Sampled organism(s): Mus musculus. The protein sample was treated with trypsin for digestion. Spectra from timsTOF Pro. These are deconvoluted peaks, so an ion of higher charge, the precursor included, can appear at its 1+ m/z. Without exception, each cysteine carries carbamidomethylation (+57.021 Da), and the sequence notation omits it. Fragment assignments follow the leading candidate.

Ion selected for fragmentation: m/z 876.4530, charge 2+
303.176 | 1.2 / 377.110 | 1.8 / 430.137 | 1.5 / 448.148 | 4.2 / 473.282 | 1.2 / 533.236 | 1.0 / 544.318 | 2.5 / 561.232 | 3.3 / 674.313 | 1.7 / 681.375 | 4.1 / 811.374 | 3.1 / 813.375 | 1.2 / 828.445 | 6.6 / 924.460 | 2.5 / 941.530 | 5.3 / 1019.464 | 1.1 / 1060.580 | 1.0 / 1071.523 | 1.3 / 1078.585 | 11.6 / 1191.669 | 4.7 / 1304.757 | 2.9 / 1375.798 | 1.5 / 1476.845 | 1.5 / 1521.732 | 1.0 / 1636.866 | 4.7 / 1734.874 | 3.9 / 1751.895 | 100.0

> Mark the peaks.
303.176: y2
377.110: b3
430.137: b4-H2O
448.148: b4
473.282: y4
533.236: a5
544.318: y5
561.232: b5
674.313: b6
681.375: y6
811.374: b7
828.445: y7
924.460: b8
941.530: y8
1071.523: b9
1078.585: y9
1191.669: y10
1304.757: y11
1375.798: y12
1476.845: y13
1636.866: y14
1751.895: p

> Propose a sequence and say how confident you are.
DCTALLHLFHAAVQR
Confidence: very high, 99%

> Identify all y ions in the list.
y2, y4, y5, y6, y7, y8, y9, y10, y11, y12, y13 and y14.

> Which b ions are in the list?
b3, b4, b5, b6, b7, b8 and b9.

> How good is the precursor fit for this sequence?
The mass error is -1.3 ppm, as the calculated m/z is 876.4541.